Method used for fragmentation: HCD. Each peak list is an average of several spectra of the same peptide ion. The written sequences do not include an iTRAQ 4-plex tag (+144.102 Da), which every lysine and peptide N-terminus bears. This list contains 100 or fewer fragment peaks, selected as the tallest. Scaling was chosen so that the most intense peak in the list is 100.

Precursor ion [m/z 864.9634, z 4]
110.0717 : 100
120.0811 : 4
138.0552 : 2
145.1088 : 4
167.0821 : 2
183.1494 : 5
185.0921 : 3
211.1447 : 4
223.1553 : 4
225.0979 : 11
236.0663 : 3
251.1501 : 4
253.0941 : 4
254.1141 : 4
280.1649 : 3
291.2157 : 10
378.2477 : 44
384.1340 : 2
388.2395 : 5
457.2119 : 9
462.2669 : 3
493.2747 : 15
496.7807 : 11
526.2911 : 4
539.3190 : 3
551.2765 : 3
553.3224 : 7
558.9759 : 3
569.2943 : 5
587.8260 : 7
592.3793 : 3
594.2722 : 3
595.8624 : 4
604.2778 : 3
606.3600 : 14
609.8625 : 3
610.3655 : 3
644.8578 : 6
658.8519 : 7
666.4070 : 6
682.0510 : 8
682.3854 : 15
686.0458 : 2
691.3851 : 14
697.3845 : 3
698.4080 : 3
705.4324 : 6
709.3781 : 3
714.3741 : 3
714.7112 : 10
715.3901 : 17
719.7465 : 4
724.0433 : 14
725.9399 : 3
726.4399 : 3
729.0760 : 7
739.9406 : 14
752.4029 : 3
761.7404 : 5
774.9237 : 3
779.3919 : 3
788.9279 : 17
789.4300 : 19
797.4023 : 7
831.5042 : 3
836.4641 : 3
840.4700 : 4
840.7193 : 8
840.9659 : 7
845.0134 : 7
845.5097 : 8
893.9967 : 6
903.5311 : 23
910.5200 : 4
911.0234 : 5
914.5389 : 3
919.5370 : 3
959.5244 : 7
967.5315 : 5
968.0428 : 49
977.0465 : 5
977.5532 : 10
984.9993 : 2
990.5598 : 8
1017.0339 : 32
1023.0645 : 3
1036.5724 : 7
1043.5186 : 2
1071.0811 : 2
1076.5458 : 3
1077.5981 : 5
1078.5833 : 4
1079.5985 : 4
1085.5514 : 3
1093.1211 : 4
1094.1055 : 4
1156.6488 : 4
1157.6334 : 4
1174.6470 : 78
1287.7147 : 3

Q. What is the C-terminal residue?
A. K, that is, lysine.

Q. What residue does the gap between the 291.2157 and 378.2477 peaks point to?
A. gap=87.0320; residue=serine (S); residue mass=87.0320

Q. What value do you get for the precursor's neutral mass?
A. 3455.824 Da, where the mass equals 4 times (m/z − 1.00728).

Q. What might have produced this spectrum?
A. SRPGRPQS(+79.97)LILFPIMDHLPSSPTVIDSK 98%

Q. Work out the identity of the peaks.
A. 291.2157 -> y(1), 378.2477 -> y(2), 493.2747 -> y(3), 606.3600 -> y(4), 705.4324 -> y(5), 903.5311 -> y(7), 990.5598 -> y(8), 1077.5981 -> y(9), 1174.6470 -> y(10), 587.8260 -> y(10)^2+, 1287.7147 -> y(11), 1071.0811 -> y(18)^2+, 714.3741 -> y(18)^3+, 388.2395 -> b(2), 698.4080 -> b(5), 462.2669 -> b(7)^2+, 658.8519 -> b(10)^2+, 715.3901 -> b(11)^2+, 788.9279 -> b(12)^2+, 526.2911 -> b(12)^3+, 893.9967 -> b(14)^2+, 959.5244 -> b(15)^2+, 1017.0339 -> b(16)^2+, 1085.5514 -> b(17)^2+, 724.0433 -> b(17)^3+, 761.7404 -> b(18)^3+, 1156.6488 -> y(10)-H2O, 1157.6334 -> y(10)-NH3, 496.7807 -> b(8)-H3PO4^2+, 553.3224 -> b(9)-H3PO4^2+, 609.8625 -> b(10)-H3PO4^2+, 666.4070 -> b(11)-H3PO4^2+, 739.9406 -> b(12)-H3PO4^2+, 845.0134 -> b(14)-H3PO4^2+, 910.5200 -> b(15)-H3PO4^2+, 968.0428 -> b(16)-H3PO4^2+, 1036.5724 -> b(17)-H3PO4^2+, 1076.5458 -> b(17)-H2O^2+, 1093.1211 -> b(18)-H3PO4^2+, 840.4700 -> p-H3PO4^4+, 167.0821 -> internal PS-H2O, 183.1494 -> internal PI-CO, 185.0921 -> internal PS, 211.1447 -> internal PI, 223.1553 -> internal HL-CO, 225.0979 -> internal DH-CO, 251.1501 -> internal HL, 253.0941 -> internal DH, 384.1340 -> internal MDH, 457.2119 -> internal PIMD, 569.2943 -> internal PSSPTV, 594.2722 -> internal PIMDH, 110.0717 -> imm(H), 120.0811 -> imm(F), 145.1088 -> cleaved tag, 610.3655 -> b(10)-H3PO4^2+ isotope, 789.4300 -> b(12)^2+ isotope, 840.7193 -> p-H3PO4^4+ isotope, 840.9659 -> p-H3PO4^4+ 2nd isotope, 845.5097 -> b(14)-H3PO4^2+ isotope, 911.0234 -> b(15)-H3PO4^2+ isotope, 1078.5833 -> y(9) isotope, 1079.5985 -> y(9) 2nd isotope

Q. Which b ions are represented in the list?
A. b2, b5, b7, b10, b11, b12, b14, b15, b16, b17 and b18.

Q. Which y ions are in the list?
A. y1, y2, y3, y4, y5, y7, y8, y9, y10, y11 and y18.

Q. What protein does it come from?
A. Rho GTPase-activating protein 31 (Arhgap31, A6X8Z5), residues 1324 to 1351.

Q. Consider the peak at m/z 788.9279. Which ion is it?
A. The ion at m/z 788.9279 is b(12)^2+, corresponding to the first 12 residues (SRPGRPQSLILF), charge 2+.